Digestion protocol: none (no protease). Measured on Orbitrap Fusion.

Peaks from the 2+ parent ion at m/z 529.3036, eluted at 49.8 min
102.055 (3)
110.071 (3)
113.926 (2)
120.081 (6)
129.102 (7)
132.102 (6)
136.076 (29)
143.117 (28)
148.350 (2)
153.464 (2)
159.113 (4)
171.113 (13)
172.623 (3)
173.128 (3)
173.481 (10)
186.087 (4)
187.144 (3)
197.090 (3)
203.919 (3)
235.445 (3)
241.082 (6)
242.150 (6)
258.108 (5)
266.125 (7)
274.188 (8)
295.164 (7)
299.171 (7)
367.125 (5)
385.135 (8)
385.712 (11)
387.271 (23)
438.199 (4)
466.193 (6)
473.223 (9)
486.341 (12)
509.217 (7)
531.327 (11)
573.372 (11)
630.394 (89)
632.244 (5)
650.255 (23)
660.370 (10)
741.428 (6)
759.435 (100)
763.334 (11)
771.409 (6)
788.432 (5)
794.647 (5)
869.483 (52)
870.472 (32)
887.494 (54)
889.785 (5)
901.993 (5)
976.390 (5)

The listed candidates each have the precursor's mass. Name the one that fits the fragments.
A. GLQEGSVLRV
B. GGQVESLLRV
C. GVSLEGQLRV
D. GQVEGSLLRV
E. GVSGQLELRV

A

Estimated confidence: secure, 99%
Matched peaks: imm(E) (102.055) | a2 (143.117) | b2 (171.113) | int. LQ (242.150) | int. QE (258.108) | y2 (274.188) | b3 (299.171) | y3 (387.271) | y4 (486.341) | y5 (573.372) | y6 (630.394) | y7-H2O (741.428) | y7 (759.435) | y8-H2O (869.483) | y8-NH3 (870.472) | y8 (887.494)